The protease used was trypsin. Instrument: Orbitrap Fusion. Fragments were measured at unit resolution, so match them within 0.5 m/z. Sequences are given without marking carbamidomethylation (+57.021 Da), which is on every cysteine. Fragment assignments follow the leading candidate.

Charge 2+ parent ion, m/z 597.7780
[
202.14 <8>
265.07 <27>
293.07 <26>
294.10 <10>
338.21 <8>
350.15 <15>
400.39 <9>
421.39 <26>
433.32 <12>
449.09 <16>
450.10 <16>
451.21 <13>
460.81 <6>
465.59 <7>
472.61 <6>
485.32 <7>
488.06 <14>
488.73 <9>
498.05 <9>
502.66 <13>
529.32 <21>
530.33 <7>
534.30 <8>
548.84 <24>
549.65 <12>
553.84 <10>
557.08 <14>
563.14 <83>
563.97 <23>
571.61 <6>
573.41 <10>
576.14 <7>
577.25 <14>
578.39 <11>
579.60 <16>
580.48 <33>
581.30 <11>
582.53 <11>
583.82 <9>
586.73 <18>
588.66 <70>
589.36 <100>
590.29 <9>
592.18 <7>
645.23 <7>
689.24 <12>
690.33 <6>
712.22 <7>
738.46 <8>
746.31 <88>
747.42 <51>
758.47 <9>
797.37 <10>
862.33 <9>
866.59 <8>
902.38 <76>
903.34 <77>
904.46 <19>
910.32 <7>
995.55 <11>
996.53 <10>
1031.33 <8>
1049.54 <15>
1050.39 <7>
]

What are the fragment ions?
529.32: y5
689.24: y6
746.31: y7
902.38: y9
293.07: b2
350.15: b3
449.09: b4
265.07: a2
1031.33: y10 or b10-NH3
588.66: prec-H2O²⁺
530.33: y5+i
690.33: y6+i
747.42: y7+i

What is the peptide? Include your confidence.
{"YEGVGCPDGIK": "high"}

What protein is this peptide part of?
SMP-30/Gluconolactonase/LRE-like region domain-containing protein (KP509_20G049800, A0A8T2SF65), residues 269 to 279.

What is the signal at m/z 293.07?
m/z 293.07 is labelled b2, which refers to the first 2 residues (YE), charge 1+.

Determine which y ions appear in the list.
y5, y6, y7 and y9.